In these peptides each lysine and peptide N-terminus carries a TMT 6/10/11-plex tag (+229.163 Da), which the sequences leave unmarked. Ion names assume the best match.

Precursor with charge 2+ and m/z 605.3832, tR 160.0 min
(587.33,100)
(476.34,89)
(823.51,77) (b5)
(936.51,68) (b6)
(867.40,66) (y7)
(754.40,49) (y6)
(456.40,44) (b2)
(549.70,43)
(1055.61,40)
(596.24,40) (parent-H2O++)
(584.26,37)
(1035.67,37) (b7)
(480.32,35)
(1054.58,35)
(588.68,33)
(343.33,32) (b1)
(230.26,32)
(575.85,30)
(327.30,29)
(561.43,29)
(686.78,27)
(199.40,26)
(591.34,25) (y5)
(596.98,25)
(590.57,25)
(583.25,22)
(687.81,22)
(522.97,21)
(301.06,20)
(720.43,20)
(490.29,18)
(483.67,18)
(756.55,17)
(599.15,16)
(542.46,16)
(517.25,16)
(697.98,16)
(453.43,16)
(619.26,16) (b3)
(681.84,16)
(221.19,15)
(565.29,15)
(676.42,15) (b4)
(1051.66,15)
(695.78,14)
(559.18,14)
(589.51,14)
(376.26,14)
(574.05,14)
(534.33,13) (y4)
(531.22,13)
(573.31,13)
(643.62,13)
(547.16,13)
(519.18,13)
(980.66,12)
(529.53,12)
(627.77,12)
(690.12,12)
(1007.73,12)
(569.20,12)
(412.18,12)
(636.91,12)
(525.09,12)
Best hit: LLYGFLVR - 0.99
Mass error: +2.8 ppm
Matched intensity: 29%
Cleavages seen: 7 of 7
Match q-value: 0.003
Source protein: Nicastrin (Ncstn, P57716)
Location: 520-527

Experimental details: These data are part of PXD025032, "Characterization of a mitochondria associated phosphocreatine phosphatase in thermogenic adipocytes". The biological source of the sample is Mus musculus. Proteolysis was carried out with trypsin. These are CID spectra acquired on Orbitrap Fusion Lumos. Low-resolution MS/MS; allow 0.5 m/z on fragment masses.